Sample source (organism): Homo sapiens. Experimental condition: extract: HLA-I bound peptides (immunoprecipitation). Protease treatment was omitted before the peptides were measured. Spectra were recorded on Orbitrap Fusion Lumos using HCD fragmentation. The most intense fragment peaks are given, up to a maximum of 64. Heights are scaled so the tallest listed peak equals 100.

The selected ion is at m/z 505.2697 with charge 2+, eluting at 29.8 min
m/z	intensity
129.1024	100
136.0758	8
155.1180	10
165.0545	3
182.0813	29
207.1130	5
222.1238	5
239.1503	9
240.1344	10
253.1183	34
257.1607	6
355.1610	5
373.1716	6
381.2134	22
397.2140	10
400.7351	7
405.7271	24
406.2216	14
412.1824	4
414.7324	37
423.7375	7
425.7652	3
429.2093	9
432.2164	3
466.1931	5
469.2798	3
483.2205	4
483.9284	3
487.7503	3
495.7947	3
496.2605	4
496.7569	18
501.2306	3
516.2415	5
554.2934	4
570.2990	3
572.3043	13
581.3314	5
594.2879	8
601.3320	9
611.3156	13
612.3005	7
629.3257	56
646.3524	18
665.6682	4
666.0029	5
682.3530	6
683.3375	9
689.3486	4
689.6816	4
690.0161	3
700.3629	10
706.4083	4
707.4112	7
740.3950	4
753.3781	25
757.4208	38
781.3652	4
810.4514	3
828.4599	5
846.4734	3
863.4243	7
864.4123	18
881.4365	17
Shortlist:
1) KQGDSIKAY - 99%
Modified residues: none
Elemental formula: C44H72N12O15
Mass error: +0.8 ppm
Share of listed intensity explained: 61%
Bonds covered: 7 of 8
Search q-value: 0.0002
Observed mass: 1008.525 Da
Peak annotations: {"b6": 629.3257, "b7": 757.4208, "b8^2": 414.7324, "y2": 253.1183, "y1": 182.0813, "y7": 753.3781, "b8-H2O^2": 405.7271, "y3": 381.2134, "parent-NH3^2": 496.7569, "y8-NH3": 864.4123, "y8": 881.4365, "b8-NH3^2": 406.2216, "b6-H2O": 611.3156, "b2-NH3": 240.1344, "a6": 601.3320, "b4": 429.2093, "b2-H2O": 239.1503, "Y immonium": 136.0758, "b6-NH3": 612.3005, "y8-H2O": 863.4243, "GDSI internal": 373.1716, "b2": 257.1607, "b8": 828.4599, "b5": 516.2415, "y5": 581.3314, "parent-H2O^2": 496.2605, "b7-NH3": 740.3950, "b4-NH3": 412.1824, "y8-H2O^2": 432.2164, "b8-H2O": 810.4514}